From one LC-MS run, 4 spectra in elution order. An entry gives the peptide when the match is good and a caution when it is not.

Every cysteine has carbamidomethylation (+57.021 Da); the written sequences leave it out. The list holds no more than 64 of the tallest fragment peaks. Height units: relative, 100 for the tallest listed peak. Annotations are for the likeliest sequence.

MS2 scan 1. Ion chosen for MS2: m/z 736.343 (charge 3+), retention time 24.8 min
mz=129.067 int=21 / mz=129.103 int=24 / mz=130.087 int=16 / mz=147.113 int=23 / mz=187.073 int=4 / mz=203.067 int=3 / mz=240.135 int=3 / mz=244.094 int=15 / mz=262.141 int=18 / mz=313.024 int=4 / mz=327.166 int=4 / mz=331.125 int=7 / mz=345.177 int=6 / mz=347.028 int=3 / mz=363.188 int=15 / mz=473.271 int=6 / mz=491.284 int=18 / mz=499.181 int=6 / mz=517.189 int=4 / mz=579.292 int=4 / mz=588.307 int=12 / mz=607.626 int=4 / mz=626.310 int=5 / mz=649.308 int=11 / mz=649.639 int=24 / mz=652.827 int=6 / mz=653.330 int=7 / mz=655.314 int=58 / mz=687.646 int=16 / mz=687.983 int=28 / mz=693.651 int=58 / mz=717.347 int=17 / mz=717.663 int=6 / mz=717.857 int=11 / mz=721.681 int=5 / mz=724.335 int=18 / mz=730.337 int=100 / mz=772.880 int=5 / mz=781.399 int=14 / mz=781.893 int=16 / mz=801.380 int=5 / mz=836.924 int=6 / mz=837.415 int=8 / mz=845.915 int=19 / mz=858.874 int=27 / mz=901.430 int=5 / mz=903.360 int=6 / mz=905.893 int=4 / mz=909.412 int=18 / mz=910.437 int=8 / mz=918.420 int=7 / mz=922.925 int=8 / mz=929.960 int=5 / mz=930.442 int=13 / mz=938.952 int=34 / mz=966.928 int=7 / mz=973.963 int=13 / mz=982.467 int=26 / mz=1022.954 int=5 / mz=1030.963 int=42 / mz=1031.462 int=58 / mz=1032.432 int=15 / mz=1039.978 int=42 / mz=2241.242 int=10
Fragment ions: 147.11: y_1, 262.14: y_2, 363.19: y_3, 491.28: y_4, 588.31: y_10++, 652.83: y_11++, 717.35: y_12++, 781.40: y_13++, 845.92: y_14++, 910.44: y_15++, 938.95: y_16++, 982.47: y_17++, 655.31: y_17+++, 1039.98: y_18++, 693.65: y_18+++, 129.07: b_2, 244.09: b_3, 331.13: b_4, 517.19: b_6, 903.36: b_9, 858.87: b_16++, 922.93: b_17++, 1030.96: b_19++, 129.10: y_1-H2O, 130.09: y_1-NH3, 345.18: y_3-H2O, 473.27: y_4-H2O, 579.29: y_10-H2O++, 772.88: y_13-NH3++, 836.92: y_14-H2O++, 837.42: y_14-NH3++, 901.43: y_15-H2O++, 929.96: y_16-H2O++, 930.44: y_16-NH3++, 973.96: y_17-NH3++, 1031.46: y_18-NH3++, 499.18: b_6-H2O, 730.34: precursor-H2O+++, 187.07: int. AD, 203.07: int. DS, 653.33: y_11++ iso1
Best hit: GADSGEEKEEGINREDKTDK, probability 99%

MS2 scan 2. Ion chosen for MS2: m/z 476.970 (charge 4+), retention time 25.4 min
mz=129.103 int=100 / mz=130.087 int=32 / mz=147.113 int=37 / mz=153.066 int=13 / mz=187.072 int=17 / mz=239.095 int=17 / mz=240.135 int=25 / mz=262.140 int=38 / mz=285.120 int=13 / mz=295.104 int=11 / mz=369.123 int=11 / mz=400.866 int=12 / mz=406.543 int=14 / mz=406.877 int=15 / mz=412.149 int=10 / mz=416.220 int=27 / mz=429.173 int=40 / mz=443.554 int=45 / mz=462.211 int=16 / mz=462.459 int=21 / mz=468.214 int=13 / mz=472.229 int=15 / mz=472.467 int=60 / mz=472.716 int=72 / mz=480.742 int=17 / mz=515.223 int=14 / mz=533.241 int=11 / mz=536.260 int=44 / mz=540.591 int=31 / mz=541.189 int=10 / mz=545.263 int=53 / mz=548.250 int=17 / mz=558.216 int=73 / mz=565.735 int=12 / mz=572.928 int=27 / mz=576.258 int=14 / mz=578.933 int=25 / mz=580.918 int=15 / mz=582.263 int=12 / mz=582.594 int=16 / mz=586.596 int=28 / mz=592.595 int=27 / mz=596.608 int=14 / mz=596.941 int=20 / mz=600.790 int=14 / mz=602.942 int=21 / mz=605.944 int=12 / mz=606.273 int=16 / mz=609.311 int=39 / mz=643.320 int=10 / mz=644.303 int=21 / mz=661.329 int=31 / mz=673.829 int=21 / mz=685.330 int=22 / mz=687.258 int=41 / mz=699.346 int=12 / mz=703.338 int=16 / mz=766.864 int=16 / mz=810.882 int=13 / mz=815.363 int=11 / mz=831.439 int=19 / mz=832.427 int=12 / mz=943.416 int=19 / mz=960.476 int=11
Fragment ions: 147.11: y_1, 262.14: y_2, 661.33: y_5, 831.44: y_7, 416.22: y_7++, 960.48: y_8, 480.74: y_8++, 545.26: y_9++, 609.31: y_10++, 406.54: y_10+++, 673.83: y_11++, 766.86: y_13++, 540.59: y_14+++, 578.93: y_15+++, 129.10: y_1-H2O, 130.09: y_1-NH3, 643.32: y_5-H2O, 644.30: y_5-NH3, 472.23: y_8-NH3++, 536.26: y_9-H2O++, 153.07: b_2-H2O, 412.15: b_5-H2O, 541.19: b_6-H2O, 472.47: precursor-H2O++++, 472.72: precursor-NH3++++, 187.07: int. AD, 515.22: int. NRED, 406.88: y_10+++ iso1
Best hit: (ac)-GADSGEEKEEGINREDK, probability 99%

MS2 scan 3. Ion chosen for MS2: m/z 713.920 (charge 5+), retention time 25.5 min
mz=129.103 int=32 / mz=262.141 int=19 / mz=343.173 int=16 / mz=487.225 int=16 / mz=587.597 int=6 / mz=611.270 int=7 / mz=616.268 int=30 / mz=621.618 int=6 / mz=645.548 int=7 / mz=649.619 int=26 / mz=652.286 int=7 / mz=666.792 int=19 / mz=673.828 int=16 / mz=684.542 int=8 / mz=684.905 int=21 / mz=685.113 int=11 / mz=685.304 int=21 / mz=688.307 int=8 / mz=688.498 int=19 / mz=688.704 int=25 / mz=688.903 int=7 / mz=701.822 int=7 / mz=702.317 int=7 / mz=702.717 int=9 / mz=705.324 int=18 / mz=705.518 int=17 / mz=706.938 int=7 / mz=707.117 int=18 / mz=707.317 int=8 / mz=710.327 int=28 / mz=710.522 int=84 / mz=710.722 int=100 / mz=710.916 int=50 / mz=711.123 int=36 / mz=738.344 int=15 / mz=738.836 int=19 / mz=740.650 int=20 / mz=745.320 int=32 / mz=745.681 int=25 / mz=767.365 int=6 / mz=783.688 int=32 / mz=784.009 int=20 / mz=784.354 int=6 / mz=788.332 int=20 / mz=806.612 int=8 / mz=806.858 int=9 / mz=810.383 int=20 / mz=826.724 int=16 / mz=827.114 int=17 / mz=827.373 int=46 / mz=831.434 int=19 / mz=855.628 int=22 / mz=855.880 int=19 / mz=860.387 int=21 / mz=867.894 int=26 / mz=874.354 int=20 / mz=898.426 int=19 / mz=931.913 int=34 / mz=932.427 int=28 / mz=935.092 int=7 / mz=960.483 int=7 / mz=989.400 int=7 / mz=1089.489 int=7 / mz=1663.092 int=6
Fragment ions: 262.14: y_2, 831.43: y_7, 960.48: y_8, 673.83: y_11++, 738.34: y_12++, 810.38: y_14++, 867.89: y_15++, 931.91: y_17++, 621.62: y_17+++, 707.32: y_19+++, 783.69: y_22+++, 343.17: b_3, 487.23: b_5, 616.27: b_6, 745.32: b_7, 874.35: b_8, 666.79: b_12++, 788.33: b_15++, 587.60: b_17+++, 611.27: b_18+++, 649.62: b_19+++, 740.65: b_22+++, 129.10: y_1-H2O, 710.33: precursor-H2O^5, 710.52: precursor-NH3^5, 710.72: precursor-NH3^5 iso1, 710.92: precursor-NH3^5 iso2, 711.12: precursor-NH3^5 iso3
Best hit: RADSGEEENTKN(deam)GGEKGADSGEEKEEGINREDK, probability 80%; or RADSGEEEN(deam)TKNGGEKGADSGEEKEEGINREDK, probability 10%

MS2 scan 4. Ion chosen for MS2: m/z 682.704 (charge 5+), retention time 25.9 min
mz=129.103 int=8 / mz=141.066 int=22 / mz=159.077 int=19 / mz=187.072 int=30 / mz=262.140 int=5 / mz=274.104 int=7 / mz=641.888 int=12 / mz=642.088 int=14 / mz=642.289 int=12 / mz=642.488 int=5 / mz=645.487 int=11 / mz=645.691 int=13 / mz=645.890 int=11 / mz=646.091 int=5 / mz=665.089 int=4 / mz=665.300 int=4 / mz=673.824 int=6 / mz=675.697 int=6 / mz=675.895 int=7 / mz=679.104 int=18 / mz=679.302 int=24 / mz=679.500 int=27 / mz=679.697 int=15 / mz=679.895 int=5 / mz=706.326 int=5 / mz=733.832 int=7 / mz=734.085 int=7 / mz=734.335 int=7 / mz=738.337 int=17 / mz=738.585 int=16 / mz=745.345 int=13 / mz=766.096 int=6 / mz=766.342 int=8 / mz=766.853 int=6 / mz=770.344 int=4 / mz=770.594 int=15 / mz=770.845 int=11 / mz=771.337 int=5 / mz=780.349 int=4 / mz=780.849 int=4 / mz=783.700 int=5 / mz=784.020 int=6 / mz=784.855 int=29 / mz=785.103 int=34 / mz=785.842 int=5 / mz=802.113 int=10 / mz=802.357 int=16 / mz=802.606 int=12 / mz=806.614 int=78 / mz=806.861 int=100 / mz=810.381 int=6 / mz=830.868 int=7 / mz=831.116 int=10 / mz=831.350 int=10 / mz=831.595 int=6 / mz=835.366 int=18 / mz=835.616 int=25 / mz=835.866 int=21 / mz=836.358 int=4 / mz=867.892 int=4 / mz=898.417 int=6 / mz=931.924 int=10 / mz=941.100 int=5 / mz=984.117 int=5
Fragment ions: 262.14: y_2, 810.38: y_14++, 867.89: y_15++, 931.92: y_17++, 745.35: y_21+++, 941.10: y_26+++, 984.12: y_27+++, 645.49: y_30^5, 187.07: b_2, 274.10: b_3, 129.10: y_1-H2O, 159.08: a_2, 679.10: precursor-H2O^5, 679.30: precursor-NH3^5, 645.69: y_30^5 iso1, 645.89: y_30^5 iso2, 646.09: y_30^5 iso3, 679.50: precursor-NH3^5 iso1, 679.70: precursor-NH3^5 iso2, 679.90: precursor-NH3^5 iso3
Best hit: ADSGEEENTKN(deam)GGEKGADSGEEKEEGINREDK, probability 70%; or ADSGEEEN(deam)TKNGGEKGADSGEEKEEGINREDK, probability 15%

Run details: Organism of origin: Homo sapiens. Peptides were generated by digestion with trypsin. Fragmented using HCD.